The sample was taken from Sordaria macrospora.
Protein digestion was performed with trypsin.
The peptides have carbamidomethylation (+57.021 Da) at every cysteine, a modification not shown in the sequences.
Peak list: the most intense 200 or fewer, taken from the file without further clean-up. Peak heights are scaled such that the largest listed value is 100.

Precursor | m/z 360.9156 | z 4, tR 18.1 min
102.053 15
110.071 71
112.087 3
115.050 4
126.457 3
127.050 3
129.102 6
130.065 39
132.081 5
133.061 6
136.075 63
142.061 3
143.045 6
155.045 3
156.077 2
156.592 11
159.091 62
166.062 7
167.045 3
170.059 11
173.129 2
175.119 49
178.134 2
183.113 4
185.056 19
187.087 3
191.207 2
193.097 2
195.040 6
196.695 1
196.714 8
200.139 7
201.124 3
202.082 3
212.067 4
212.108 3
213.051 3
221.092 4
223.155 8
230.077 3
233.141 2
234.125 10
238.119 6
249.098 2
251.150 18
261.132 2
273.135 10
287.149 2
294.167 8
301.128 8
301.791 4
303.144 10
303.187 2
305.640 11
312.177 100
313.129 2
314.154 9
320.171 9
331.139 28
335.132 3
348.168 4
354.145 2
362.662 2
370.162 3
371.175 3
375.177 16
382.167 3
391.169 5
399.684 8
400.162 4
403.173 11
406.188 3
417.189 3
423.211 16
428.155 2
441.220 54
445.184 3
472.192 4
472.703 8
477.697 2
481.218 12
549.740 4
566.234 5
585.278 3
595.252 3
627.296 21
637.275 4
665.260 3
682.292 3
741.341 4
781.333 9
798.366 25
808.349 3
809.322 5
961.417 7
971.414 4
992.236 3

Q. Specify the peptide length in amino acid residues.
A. 11 residues long.

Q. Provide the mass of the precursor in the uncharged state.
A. Subtract 1.00728 from the m/z and multiply the result by 4: 1439.633 Da.

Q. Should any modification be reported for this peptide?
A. No reportable modification.

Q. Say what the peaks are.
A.
mz,ion
102.053,imm E
110.071,imm H
112.087,imm R-17
136.075,imm Y
156.592,y2^2
159.091,imm W
175.119,y1
193.097,int YG-28
202.082,a2
212.067,b2-18
212.108,y3-18^2
213.051,b2-17
221.092,int YG
223.155,int LH-28
230.077,b2
251.150,int LH
273.135,int HY-28
294.167,y2-18
301.128,int HY
305.640,y4-17^2
312.177,y2
314.154,y4^2
335.132,int YGN
362.662,y5-17^2
371.175,y5^2
391.169,y6-17^2
399.684,y6^2
423.211,y3-18
441.220,y3
472.192,int HYGN
472.703,y7-17^2
481.218,y7^2
549.740,y8^2
627.296,y4
682.292,b6-18
741.341,y5
781.333,y6-17
798.366,y6
961.417,y7

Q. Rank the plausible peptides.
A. DNLHYGNWEHR, 99%

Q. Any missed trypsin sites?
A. Missed sites: 0.

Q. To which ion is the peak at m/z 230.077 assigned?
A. Peak m/z 230.077 -> b2: the first 2 residues (DN), charge 1+.

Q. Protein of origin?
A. alpha-glucosidase (SMACR_04391, A0A8S8ZR79), residues 592 to 602.